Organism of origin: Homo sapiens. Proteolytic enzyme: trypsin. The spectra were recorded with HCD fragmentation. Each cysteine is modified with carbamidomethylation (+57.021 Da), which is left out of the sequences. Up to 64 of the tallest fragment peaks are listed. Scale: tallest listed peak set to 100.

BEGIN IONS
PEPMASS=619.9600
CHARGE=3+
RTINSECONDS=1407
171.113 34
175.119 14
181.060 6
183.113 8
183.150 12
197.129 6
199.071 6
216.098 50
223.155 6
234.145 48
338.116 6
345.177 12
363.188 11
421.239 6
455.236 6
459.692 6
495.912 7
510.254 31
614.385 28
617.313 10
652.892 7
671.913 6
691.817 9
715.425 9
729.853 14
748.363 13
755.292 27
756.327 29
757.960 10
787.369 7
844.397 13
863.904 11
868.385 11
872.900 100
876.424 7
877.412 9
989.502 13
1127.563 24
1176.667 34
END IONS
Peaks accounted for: 234.145 y2, 363.188 y3, 510.254 y4, 748.363 y6, 877.412 y7, 1127.563 y9, 729.853 y12²⁺, 787.369 y13²⁺, 844.397 y15²⁺, 872.900 y16²⁺, 171.113 b2, 868.385 b9, 345.177 y3-H2O, 863.904 y16-H2O²⁺
Candidate sequences:
  IGGGDTTEHIQ[Deamidated]THFESK: low
  LGGGDTTEHIQ[Deamidated]THFESK: low
Mass alone cannot separate the I and L versions.